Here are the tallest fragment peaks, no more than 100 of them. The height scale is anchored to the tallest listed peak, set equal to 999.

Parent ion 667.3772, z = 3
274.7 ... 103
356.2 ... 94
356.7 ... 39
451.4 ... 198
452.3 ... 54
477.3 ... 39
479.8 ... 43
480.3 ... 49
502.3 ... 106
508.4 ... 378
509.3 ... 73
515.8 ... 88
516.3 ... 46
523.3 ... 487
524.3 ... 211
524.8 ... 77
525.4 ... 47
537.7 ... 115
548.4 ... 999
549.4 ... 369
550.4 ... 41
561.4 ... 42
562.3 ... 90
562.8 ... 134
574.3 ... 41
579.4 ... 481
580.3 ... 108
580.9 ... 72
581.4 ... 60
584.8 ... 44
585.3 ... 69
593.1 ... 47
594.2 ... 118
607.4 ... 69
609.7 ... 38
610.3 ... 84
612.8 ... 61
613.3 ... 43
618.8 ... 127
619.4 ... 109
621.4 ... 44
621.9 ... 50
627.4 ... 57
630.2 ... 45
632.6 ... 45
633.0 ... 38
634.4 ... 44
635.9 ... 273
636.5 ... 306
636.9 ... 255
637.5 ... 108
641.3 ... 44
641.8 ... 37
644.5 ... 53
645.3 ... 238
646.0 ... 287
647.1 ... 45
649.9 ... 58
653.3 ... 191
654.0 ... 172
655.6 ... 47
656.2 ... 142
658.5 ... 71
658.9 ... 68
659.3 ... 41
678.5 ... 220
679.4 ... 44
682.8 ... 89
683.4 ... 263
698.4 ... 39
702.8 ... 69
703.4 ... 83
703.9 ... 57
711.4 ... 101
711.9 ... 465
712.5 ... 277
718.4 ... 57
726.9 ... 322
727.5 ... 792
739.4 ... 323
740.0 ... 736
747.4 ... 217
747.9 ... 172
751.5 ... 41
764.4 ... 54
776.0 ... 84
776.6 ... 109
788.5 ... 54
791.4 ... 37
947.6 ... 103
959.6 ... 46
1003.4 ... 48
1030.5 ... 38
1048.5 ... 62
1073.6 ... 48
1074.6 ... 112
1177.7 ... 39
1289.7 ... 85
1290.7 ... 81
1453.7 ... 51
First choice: [TMTpro]-LLEQGLDSEYPK[TMTpro] - 90%
PTMs: a TMTpro tag on the N-terminus and a TMTpro tag on K12; Monoisotopic mass: 1999.1123 Da; Error: -1.3 ppm; Cleavages seen: 7 of 11; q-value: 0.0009; From protein: Sugar ABC transporter sugar-binding protein (KY5_6173, A0A291QHK6)
Labelled peaks: y1 (451.4), y2 (548.4), y2^2 (274.7), y3 (711.4), b4 (788.5), b6^2 (479.8), b7 (1073.6), b7^2 (537.7), b8^2 (580.9), b9 (1289.7), b9^2 (645.3), b10^2 (726.9), b9-H2O^2 (636.5), y1 13C (452.3), y2 13C (549.4), b9 13C (1290.7)

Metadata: The sample analysed here came from Streptomyces formicae. Sample conditions: material: whole-cell biomass; medium: SFM agar; time: 5 days growth. Proteolytic enzyme: trypsin. Mass spectrometer: Orbitrap Eclipse. Fragmentation method: CID. Fragment masses are of low resolution, good to about 0.5 m/z.